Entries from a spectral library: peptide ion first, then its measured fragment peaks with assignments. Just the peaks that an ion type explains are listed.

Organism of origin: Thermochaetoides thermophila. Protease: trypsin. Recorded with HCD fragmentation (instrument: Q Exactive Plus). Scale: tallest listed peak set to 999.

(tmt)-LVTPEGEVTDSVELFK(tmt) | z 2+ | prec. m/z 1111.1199
543.369 999 [b3], 230.169 943 [tag ion], 442.321 920 [b2]
343.253 868 [b1], 951.568 576 [y6], 376.274 495 [y1]
1678.869 443 [y13], 765.467 343 [y4], 955.527 296 [b7]
1167.643 291 [y8], 523.343 287 [y2], 636.424 280 [y3]
1270.669 246 [b10], 1102.110 237 [parent-H2O++], 315.257 235 [a1]
1452.766 231 [y11], 769.465 211 [b5], 1066.592 153 [y7]
1054.589 150 [b8], 927.532 142 [a7], 1779.901 132 [y14]
1266.709 129 [y9], 864.537 122 [y5], 515.372 121 [a3]
1585.806 105 [b13], 414.325 99 [a2], 1357.704 94 [b11]
1149.631 93 [y8-H2O], 525.357 91 [b3-H2O], 1878.988 79 [y15]
1456.762 74 [b12], 839.938 72 [y13++], 1395.751 66 [y10]
512.234 61 [internal PEGEV], 826.484 59 [b6]
How sure: 99%

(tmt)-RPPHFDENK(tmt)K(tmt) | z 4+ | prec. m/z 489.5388
485.535 999 [parent-NH3++++ M+1], 485.285 948 [parent-NH3++++], 230.169 626 [tag ion]
619.859 598 [y6++], 546.325 339 [y5++], 376.274 338 [y1]
523.965 195 [y9+++], 110.071 174 [imm. H], 424.291 103 [y3++]
350.707 89 [b4-NH3++], 485.038 87 [parent-H2O++++], 688.392 79 [y7++]
736.914 79 [y8++]
How sure: 99%

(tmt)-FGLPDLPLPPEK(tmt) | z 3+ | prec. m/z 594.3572
759.422 999 [b5], 699.422 931 [y4], 350.214 816 [y4++]
872.506 812 [b6], 602.370 619 [y3], 547.343 355 [b3]
301.688 304 [y3++], 376.275 156 [y1], 1082.643 154 [b8]
505.317 126 [y2], 969.559 83 [b7], 1054.648 79 [a8]
183.149 75 [internal LP-CO], 230.170 73 [tag ion], 519.348 69 [a3]
844.513 64 [a6], 434.259 58 [b2], 213.087 48 [internal PD]
812.507 42 [y5], 211.144 39 [internal LP], 377.238 26 [b1]
909.561 22 [y6], 487.306 17 [y2-H2O], 326.171 16 [internal LPD]
120.081 15 [imm. F], 681.412 14 [y4-H2O], 195.112 13 [internal PP]
199.107 12 [internal PE-CO], 227.102 10 [internal PE]
How sure: 99%

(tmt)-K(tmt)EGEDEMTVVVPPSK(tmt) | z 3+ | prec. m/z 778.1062
657.412 999 [y4], 739.382 476 [b9++], 689.848 462 [b8++]
788.916 391 [b10++], 680.843 247 [b8-H2O++], 560.359 228 [y3]
329.209 218 [y4++], 730.377 218 [b9-H2O++], 639.325 140 [b7++]
509.283 124 [b5++], 756.480 124 [y5], 573.804 95 [b6++]
838.451 69 [b11++], 280.683 58 [y3++], 463.306 54 [y2]
230.169 46 [tag ion], 376.274 42 [y1], 855.550 40 [y6]
1477.756 31 [b9], 1378.690 29 [b8], 1577.826 29 [b10 M+1]
1576.826 24 [b10], 1017.562 19 [b5], 1146.603 18 [b6]
954.612 16 [y7], 1277.639 15 [b7], 1360.678 13 [b8-H2O]
451.770 12 [b4++], 587.426 12 [b1], 199.143 12 [internal VV]
1675.885 11 [b11], 639.399 11 [y4-H2O], 780.415 10 [y12++]
How sure: 99%

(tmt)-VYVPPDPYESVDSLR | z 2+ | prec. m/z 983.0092
1065.518 999 [y9], 492.301 657 [b2], 591.369 628 [b3]
1374.651 518 [y12], 329.237 311 [b1], 230.169 232 [tag ion]
900.501 211 [b6], 375.234 192 [y3], 563.373 153 [a3]
301.242 129 [a1], 687.829 95 [y12++], 1277.593 70 [y11]
676.360 69 [y6], 1636.779 62 [y14], 464.305 62 [a2]
175.119 60 [y1], 1473.711 54 [y13], 1357.630 49 [y12-NH3]
1180.545 36 [y10], 1047.509 34 [y9-H2O], 310.138 34 [internal PPD]
699.297 30 [internal PPDPYE], 288.202 20 [y2], 136.075 19 [imm. Y]
973.999 13 [parent-H2O++]
How sure: 99%

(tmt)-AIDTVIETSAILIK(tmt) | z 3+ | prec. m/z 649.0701
729.431 999 [b5], 376.274 910 [y1], 489.358 811 [y2]
842.517 486 [b6], 230.169 440 [tag ion], 602.442 405 [y3]
971.558 264 [b7], 630.366 222 [b4], 715.525 157 [y4]
786.565 150 [y5], 1212.660 103 [b10-H2O]
How sure: 99%